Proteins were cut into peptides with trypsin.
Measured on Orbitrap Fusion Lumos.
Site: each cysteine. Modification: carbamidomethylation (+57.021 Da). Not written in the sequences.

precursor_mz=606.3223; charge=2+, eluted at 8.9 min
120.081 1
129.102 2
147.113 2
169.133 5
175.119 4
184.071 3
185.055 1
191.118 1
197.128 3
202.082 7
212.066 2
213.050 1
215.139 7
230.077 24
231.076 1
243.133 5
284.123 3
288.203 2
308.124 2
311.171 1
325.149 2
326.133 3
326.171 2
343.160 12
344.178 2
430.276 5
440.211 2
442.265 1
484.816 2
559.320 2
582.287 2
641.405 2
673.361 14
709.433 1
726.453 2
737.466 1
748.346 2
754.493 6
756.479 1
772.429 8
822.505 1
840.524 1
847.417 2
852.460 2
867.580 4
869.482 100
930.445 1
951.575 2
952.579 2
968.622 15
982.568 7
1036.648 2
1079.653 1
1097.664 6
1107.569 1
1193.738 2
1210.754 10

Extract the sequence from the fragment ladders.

Taking the precursor at m/z 606.3223 with its charge of 2+, we get a neutral mass of 1210.630 Da.

The y ladder begins at 19.018 (water plus a proton) and is read from the C-terminus:
y1 175.119: +156.101 = R
y2 288.203: +113.084 = L/I
y4 430.276: +142.073 = maybe A + A
y5 559.320: +129.044 = E
y6 673.361: +114.041 = N
y7 772.429: +99.068 = V
y8 869.482: +97.053 = P
y9 982.568: +113.086 = L/I
Final y -> MH+: 229.07 = perhaps D + N (order unknown)

b ions read from the N-terminal end; the starting point is a proton (1.007):
b2 230.077: +229.070 = perhaps D + N (order unknown)
b3 343.160: +113.083 = L/I
b4 440.211: +97.051 = P

These steps get as far as <gap 229.070>LPVNE<gap 142.073>LR, leaving the gaps open. I and L are not distinguished.

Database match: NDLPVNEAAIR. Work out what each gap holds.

ND accounts for the 229.070 gap (calc. 229.070).
AA accounts for the 142.073 gap (calc. 142.074).
Whole peptide: calculated 1210.631 Da, measured 1210.630.

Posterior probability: 99%
Fragment ions: 869.482 is y8 | 230.077 is b2 | 673.361 is y6 | 343.160 is b3 | 772.429 is y7 | 202.082 is a2 | 982.568 is y9 | 169.133 is int(PV-CO) | 430.276 is y4 | 175.119 is y1 | 197.128 is int(PV) | 326.133 is b3-NH3 | 288.203 is y2 | 852.460 is y8-NH3 | 559.320 is y5 | 325.149 is b3-H2O | 582.287 is int(PVNEAA) | 440.211 is b4 | 212.066 is b2-H2O | 326.171 is int(DLP) | 213.050 is b2-NH3 | 311.171 is int(PVN)
Probably mixed in: LETLLRPQLK [z=2] - 147.113 is y1 | 243.133 is b2 | 344.178 is b3 | 641.405 is y5 | 726.453 is b6 | 754.493 is y6 | 867.580 is y7 | 968.622 is y8 | 1097.664 is y9